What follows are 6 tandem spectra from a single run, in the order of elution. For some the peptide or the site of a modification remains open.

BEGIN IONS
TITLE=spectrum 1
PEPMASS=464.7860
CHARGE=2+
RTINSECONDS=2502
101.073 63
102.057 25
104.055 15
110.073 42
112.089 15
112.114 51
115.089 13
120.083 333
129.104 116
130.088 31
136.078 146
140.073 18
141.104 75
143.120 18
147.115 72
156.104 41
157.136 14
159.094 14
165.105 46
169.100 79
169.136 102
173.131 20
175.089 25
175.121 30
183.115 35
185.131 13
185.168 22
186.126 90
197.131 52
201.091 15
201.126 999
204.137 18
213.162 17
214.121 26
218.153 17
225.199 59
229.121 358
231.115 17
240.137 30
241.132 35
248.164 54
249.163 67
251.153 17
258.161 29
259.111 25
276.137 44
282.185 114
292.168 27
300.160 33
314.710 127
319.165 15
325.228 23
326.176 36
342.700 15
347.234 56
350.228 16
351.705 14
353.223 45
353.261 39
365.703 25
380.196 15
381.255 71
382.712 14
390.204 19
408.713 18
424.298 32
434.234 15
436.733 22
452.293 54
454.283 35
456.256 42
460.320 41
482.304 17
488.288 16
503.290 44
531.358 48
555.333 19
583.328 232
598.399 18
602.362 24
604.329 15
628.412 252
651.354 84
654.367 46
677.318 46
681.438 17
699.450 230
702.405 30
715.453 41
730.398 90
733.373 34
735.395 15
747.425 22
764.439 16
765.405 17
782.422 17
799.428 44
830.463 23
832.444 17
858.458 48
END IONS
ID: DIAPALVTK isolated at M+1 [99%]
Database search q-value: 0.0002
Species: Brochothrix thermosphacta
Observed mass: 927.557 Da (M+1 peak)
Identified fragments:
y1-H2O+: 129.104
y1-NH3+: 130.088
y1+: 147.115
a2+: 201.126
b2+: 229.121
APA internal: 240.137
y2+: 248.164
IAP internal: 282.185
b3+: 300.160
y6++: 314.710
y3+: 347.234
y7++: 350.228
IAPA internal: 353.223
PALV internal: 381.255
y4+: 460.320
PALVT internal: 482.304
y5+: 531.358
y6+: 628.412
y7-H2O+: 681.438
y7+: 699.450

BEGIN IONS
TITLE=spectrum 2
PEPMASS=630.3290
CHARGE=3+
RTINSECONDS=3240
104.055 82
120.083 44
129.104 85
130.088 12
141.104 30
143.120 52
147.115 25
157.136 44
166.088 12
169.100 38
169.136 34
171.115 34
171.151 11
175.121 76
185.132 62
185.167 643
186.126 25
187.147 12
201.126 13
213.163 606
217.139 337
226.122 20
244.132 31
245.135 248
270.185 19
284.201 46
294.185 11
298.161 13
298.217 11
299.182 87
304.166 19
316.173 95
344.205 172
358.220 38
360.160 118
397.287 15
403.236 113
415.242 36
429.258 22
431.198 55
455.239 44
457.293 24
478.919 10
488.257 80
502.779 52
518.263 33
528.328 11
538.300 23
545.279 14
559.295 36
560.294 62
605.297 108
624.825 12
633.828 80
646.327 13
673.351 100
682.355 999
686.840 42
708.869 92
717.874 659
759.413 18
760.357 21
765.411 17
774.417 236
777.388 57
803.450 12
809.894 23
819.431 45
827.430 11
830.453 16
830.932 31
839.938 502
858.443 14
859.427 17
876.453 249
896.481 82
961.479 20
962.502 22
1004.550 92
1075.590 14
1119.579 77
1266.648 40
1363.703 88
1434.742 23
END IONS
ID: GLVVM(ox)PSREEFGEFFK isolated at M+1 [55%]
Observed mass: 1887.965 Da (M+1 peak)
Identified fragments:
Imm-M: 104.055
Imm-F: 120.083
y1-H2O+: 129.104
y1-NH3+: 130.088
a2+: 143.120
y1+: 147.115
b2+: 171.115
b3+: 270.185
y2+: 294.185
y11++: 686.840
y12++: 760.357
y13++: 809.894
y14-CH4SO++: 827.430
y14++: 859.427

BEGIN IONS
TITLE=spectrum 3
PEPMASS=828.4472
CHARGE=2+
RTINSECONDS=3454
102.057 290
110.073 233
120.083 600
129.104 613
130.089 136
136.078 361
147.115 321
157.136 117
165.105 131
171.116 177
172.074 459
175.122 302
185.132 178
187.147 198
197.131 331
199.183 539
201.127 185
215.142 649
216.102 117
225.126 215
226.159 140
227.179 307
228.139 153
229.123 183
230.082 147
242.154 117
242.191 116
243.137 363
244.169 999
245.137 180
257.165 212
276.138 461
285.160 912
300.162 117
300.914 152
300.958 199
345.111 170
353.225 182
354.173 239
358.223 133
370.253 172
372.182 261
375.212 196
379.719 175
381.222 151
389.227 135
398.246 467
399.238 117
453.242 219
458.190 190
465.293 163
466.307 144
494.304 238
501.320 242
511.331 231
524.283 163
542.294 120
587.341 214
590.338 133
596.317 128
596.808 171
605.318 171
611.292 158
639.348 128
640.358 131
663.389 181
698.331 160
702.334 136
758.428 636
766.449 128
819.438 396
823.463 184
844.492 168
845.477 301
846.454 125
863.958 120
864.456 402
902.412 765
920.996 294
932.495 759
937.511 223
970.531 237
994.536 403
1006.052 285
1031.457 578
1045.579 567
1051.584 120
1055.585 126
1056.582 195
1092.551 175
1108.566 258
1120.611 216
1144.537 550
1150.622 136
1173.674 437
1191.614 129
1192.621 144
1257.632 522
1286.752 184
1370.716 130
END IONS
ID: GNIILLEGFSGSYER isolated at M+1 [90%]
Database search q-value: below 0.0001
Species: Brochothrix thermosphacta
Observed mass: 1654.880 Da (M+1 peak)
Identified fragments:
Imm-E: 102.057
Imm-F: 120.083
Imm-Y: 136.078
b2+: 172.074
y1+: 175.122
a3+: 257.165
b3+: 285.160
LEG internal: 300.162
a4+: 370.253
b4-NH3+: 381.222
b4+: 398.246
b5-NH3+: 494.304
b5+: 511.331
y5+: 611.292
y8+: 902.412
y9+: 1031.457
y10+: 1144.537
y11+: 1257.632
y12+: 1370.716

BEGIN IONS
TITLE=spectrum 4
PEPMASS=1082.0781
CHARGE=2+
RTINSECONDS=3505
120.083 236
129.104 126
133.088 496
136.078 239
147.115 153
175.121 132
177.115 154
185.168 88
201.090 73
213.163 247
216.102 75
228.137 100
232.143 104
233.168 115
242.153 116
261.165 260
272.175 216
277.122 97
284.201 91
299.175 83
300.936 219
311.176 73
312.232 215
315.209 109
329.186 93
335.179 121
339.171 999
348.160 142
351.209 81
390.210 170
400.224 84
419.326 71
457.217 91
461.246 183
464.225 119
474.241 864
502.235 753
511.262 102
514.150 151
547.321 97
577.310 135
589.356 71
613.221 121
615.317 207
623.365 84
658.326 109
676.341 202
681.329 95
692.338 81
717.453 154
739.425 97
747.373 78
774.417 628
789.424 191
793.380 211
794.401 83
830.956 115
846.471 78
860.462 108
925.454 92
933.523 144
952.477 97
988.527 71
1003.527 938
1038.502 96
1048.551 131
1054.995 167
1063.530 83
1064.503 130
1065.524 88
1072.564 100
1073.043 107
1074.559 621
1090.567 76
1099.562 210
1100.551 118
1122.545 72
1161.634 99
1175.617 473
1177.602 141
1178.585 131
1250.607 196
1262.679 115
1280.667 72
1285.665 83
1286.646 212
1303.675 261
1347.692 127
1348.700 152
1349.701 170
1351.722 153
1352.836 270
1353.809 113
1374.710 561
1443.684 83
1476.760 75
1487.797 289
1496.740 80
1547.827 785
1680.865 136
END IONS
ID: LFEASQLAQTAPITDLEGMK [90%]
Error: +22.5 ppm
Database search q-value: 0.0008
Observed mass: 2162.142 Da
Identified fragments:
Imm-F: 120.083
y1-H2O+: 129.104
y1+: 147.115
a2+: 233.168
b2+: 261.165
SQL-H2O internal: 311.176
SQL internal: 329.186
y3+: 335.179
FEA internal: 348.160
b3+: 390.210
ASQL internal: 400.224
b4+: 461.246
y4+: 464.225
y5+: 577.310
b6-H2O+: 658.326
b6+: 676.341
y6+: 692.338
b7+: 789.424
y7+: 793.380
b8+: 860.462
b9+: 988.527
y9+: 1003.527
y10+: 1074.559
y11+: 1175.617
y12-H2O+: 1285.665
y12-NH3+: 1286.646
y12+: 1303.675
y13+: 1374.710
y14+: 1487.797

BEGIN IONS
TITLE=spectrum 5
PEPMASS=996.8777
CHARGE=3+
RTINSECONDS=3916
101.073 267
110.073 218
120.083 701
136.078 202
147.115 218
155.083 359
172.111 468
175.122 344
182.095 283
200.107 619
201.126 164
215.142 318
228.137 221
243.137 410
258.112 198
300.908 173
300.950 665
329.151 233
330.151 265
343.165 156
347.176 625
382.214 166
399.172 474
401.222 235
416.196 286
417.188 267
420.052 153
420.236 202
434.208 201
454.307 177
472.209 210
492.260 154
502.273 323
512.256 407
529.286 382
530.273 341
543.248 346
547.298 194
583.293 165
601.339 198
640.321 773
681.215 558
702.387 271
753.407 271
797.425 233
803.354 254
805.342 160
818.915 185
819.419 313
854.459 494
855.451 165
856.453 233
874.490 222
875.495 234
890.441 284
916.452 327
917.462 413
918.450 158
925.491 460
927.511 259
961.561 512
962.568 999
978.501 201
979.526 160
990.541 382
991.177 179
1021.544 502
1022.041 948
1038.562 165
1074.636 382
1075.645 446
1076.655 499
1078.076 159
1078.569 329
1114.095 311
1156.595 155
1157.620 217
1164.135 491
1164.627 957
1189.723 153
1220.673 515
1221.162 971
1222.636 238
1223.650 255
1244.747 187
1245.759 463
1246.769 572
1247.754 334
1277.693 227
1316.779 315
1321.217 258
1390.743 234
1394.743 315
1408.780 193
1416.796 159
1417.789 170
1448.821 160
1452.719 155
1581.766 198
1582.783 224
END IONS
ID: QAFSIITALPIHIENDANLATIGYC(cam)LK isolated at M+2 [80%] / QAFSIITALPIHIEN(deam)DANLATIGYC(cam)LK isolated at M+1 [15%]
Either deamidation, or the instrument picked a heavier isotope.
Species: Brochothrix thermosphacta
Observed mass: 2987.611 Da (M+2 peak)
Identified fragments under the best match:
a1+: 101.073
Imm-H: 110.073
Imm-F: 120.083
Imm-Y: 136.078
y1+: 147.115
a2+: 172.111
b2-H2O+: 182.095
b2+: 200.107
b3-NH3+: 330.151
b3+: 347.176
b4-H2O+: 416.196
b4-NH3+: 417.188
y3+: 420.236
b4+: 434.208
IEND internal: 472.209
b5-H2O+: 529.286
b5-NH3+: 530.273
b5+: 547.298
y4+: 583.293
y5+: 640.321
y6+: 753.407
y7+: 854.459
y16++: 916.452
y8+: 925.491
b9-H2O+: 927.511
parent-NH3+++: 990.541
y9-NH3+: 1021.544
y9+: 1038.562
y19++: 1078.076
y19++ isotope: 1078.569
y21++: 1164.135
y21++ isotope: 1164.627
y22++: 1220.673
y11+: 1223.650
y13+: 1452.719
y14+: 1581.766
y14+ isotope: 1582.783

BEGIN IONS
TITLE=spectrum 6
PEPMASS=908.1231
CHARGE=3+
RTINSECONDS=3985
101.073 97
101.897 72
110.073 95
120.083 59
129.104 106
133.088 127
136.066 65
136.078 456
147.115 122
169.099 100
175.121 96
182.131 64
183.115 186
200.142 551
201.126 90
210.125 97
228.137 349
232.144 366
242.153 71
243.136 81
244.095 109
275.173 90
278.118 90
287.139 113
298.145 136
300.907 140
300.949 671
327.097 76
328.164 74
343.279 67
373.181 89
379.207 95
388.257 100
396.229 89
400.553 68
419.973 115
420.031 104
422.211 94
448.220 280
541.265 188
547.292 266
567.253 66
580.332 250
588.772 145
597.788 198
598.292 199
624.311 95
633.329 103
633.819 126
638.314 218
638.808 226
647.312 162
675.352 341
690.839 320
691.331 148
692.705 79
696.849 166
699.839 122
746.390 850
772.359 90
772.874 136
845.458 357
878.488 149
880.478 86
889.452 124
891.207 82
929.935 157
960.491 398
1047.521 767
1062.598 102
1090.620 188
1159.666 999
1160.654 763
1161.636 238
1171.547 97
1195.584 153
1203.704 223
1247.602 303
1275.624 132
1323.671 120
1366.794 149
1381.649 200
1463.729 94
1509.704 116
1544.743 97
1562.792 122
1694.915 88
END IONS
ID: QVSVNEYAHALADYLSDVAQVTDGR isolated at M+1 [98%]
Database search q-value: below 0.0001
Species: Brochothrix thermosphacta
Observed mass: 2721.347 Da (M+1 peak)
Identified fragments:
a1+: 101.073
Imm-H: 110.073
Imm-Y: 136.078
y1+: 175.121
LS-H2O internal: 183.115
a2+: 200.142
LS internal: 201.126
b2-H2O+: 210.125
b2+: 228.137
y2+: 232.144
NE internal: 244.095
b3-NH3+: 298.145
b4-H2O+: 396.229
y4+: 448.220
b10-H2O++: 541.265
y5+: 547.292
b11-NH3++: 598.292
b12-H2O++: 633.329
b12-NH3++: 633.819
y6+: 675.352
b13-H2O++: 690.839
b13-NH3++: 691.331
b13++: 699.839
y7+: 746.390
b14-NH3++: 772.874
y8+: 845.458
b17-H2O++: 929.935
y9+: 960.491
y10+: 1047.521
b11-NH3+: 1195.584
y23++: 1247.602
y12+: 1323.671
b13-NH3+: 1381.649
b14-NH3+: 1544.743

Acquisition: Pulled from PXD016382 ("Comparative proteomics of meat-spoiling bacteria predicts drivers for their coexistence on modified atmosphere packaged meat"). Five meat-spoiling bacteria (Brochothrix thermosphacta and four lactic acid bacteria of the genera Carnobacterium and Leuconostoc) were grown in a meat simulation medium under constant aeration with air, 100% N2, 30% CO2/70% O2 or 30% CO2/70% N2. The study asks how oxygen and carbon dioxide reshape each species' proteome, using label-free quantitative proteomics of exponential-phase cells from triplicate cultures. The sample: material: bacterial cells; medium: meat simulation medium; time: exponential growth phase. Protein cleavage by trypsin. For these measurements the instrument was Q Exactive HF-X and fragmentation was done by HCD.